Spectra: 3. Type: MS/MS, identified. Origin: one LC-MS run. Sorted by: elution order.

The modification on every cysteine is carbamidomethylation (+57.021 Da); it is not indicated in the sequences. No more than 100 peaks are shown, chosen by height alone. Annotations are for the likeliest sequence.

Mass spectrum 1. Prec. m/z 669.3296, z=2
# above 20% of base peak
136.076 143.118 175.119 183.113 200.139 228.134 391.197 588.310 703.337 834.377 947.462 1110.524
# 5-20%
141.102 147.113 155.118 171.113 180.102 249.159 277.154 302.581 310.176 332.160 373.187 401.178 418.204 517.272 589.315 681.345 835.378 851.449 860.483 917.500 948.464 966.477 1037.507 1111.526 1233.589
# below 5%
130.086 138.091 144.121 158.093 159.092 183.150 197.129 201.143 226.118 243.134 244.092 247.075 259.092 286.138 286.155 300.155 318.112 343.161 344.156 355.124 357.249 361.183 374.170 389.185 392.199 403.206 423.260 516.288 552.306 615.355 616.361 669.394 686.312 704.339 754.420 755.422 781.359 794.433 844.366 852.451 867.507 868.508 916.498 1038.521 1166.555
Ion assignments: [(136.076, "imm(Y)"), (143.118, "a2"), (171.113, "b2"), (310.176, "y2"), (681.345, "y5"), (966.477, "y8"), (851.449, "y7"), (1037.507, "y9"), (147.113, "y1"), (300.155, "b3"), (1166.555, "y10"), (130.086, "y1-NH3"), (852.451, "y7 13C"), (423.260, "y3"), (552.306, "y4"), (144.121, "a2 13C"), (794.433, "y6")]
Likeliest peptide: GLEADGLEELYK with an M+1 precursor
Certainty: 0.90
Monoisotopic mass: 1335.6558 Da | Protein: 60S ribosomal protein L5 (KK1_024456, A0A151SFJ9)

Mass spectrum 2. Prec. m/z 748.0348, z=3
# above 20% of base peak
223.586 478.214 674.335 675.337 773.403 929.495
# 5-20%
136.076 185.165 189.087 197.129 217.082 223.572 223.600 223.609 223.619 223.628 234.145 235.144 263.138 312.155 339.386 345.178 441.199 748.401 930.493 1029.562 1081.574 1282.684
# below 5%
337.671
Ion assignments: [(674.335, "y6"), (929.495, "y9"), (478.214, "y4"), (675.337, "y6 13C"), (773.403, "y7"), (136.076, "imm(Y)"), (312.155, "internal PVD"), (441.199, "internal PVDE"), (189.087, "b2"), (930.493, "y9 13C"), (235.144, "internal VY-CO"), (345.178, "y3-H2O"), (263.138, "internal VY"), (217.082, "internal SE"), (197.129, "internal VP"), (234.145, "y2"), (337.671, "y6++")]
Likeliest peptide: TSDNM[+15.9949]VYVASEVGVVPVDESK with an M+1 precursor
Certainty: 0.85
Monoisotopic mass: 2240.0518 Da | Protein: glutamate synthase (ferredoxin) (KK1_032080, A0A151RUY7)

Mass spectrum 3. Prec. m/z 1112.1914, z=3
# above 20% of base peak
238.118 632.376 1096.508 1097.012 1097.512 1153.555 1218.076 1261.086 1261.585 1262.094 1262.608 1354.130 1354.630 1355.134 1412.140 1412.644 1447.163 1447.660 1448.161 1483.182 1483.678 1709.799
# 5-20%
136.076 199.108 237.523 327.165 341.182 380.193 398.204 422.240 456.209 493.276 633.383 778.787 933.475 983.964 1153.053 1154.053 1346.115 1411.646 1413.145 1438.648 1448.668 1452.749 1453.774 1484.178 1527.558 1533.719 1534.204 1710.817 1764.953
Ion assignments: [(1354.630, "y21++ 13C"), (1097.012, "y17++ 13C"), (1261.585, "y20++ 13C"), (1355.134, "y21++ 13C2"), (1448.161, "y23++ 13C2"), (1412.140, "y22++ 13C"), (1412.644, "y22++ 13C2"), (1447.660, "y23++ 13C"), (1262.094, "y20++ 13C2"), (632.376, "y5"), (1096.508, "y17++"), (1261.086, "y20++"), (1097.512, "y17++ 13C2"), (1153.555, "y18++ 13C"), (1447.163, "y23++"), (1354.130, "y21++"), (1411.646, "y22++"), (1413.145, "y22++ 13C3"), (456.209, "internal PTAAD"), (1153.053, "y18++"), (1448.668, "y23++ 13C3"), (933.475, "y7"), (493.276, "b6-H2O"), (633.383, "y5 13C"), (1154.053, "y18++ 13C2"), (341.182, "internal PTAA"), (1438.648, "y23-NH3++"), (422.240, "b5-H2O"), (327.165, "internal GPTA")]
Likeliest peptide: LGPTAADWSEIPEVCREEVMEWDKEVTR with an M+2 precursor
Certainty: 0.90
Monoisotopic mass: 3331.5489 Da | Protein: 1-aminocyclopropane-1-carboxylate oxidase isogeny 4 (KK1_043106, A0A151QZX9)

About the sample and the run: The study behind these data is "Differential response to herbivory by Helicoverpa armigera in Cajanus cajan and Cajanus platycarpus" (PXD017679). Sampled organism(s): Cajanus cajan. Conditions of this sample: material: leaf. Peptides were generated by digestion with trypsin. Instrument of acquisition: Q Exactive HF.